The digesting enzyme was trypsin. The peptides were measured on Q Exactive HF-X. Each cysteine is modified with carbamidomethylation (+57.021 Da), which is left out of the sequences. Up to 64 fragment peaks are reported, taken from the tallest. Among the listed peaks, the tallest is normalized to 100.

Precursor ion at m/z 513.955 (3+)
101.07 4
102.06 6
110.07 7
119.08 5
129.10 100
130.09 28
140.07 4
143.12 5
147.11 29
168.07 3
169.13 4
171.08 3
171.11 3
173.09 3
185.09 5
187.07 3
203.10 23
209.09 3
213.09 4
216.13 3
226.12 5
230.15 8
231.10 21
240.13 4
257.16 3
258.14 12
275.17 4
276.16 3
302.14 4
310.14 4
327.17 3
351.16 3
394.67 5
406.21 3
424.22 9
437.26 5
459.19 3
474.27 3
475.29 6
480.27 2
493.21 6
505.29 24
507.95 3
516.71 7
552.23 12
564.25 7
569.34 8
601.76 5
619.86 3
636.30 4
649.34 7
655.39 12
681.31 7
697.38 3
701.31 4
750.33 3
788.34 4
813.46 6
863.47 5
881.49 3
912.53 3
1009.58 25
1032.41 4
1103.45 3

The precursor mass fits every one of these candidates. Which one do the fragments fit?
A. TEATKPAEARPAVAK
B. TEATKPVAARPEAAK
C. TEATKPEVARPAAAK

B fits best.

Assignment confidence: secure, 99%
Fragment annotation: 129.10: y(1)-H2O, 147.11: y(1), 130.09: y(1)-NH3, 1009.58: y(10), 505.29: y(10)++, 203.10: a(2), 231.10: b(2), 258.14: y(5)++, 655.39: y(13)++, 569.34: y(11)++, 230.15: int TK, 813.46: y(8), 102.06: E immonium, 437.26: y(13)+++, 143.12: int VA-CO, 213.09: b(2)-H2O, 302.14: b(3), 171.11: int VA, 619.86: y(12)++, 912.53: y(9), 173.09: int AT, 697.38: b(14)++, 507.95: precursor-H2O+++, 480.27: y(14)+++